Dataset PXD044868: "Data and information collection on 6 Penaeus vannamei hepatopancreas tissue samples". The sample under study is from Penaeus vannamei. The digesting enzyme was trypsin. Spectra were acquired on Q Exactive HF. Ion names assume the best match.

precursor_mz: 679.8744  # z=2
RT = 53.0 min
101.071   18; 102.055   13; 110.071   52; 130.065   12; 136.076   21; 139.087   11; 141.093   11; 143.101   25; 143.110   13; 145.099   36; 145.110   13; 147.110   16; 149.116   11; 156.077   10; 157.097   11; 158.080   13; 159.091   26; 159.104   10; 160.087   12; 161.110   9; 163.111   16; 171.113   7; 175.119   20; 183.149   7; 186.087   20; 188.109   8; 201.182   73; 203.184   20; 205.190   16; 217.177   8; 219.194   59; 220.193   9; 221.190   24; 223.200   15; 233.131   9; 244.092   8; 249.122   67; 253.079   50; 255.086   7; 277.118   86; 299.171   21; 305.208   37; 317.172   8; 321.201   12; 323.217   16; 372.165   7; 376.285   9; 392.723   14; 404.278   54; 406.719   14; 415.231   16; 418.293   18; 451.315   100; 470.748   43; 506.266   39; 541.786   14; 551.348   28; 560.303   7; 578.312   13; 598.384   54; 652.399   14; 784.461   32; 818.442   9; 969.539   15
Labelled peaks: {"451.315": "y1 +K(itraq8)", "598.384": "y2 +F", "784.461": "y3 +W", "969.539": "y5 +GQ", "277.118": "b2 +FE", "249.122": "a2", "299.171": "int IGQ", "372.165": "int GQW", "101.071": "Imm-Q", "102.055": "Imm-E", "159.091": "Imm-W", "305.208": "tag ion"}
Possible peptides:
  FEIGQWFK(itraq8) | 0.99
PTMs: an iTRAQ 8-plex tag on K8
Chemical formula: C60[13C]7H95N14[15N]O15
Error: +0.4 ppm
Cleavages seen: 5 of 7
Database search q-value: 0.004
Protein: Putative basement membrane-specific heparan sulfate proteoglycan core protein-like (C7M84_024879, A0A423TZT5)
Position in protein: 20-27
Organism: Penaeus vannamei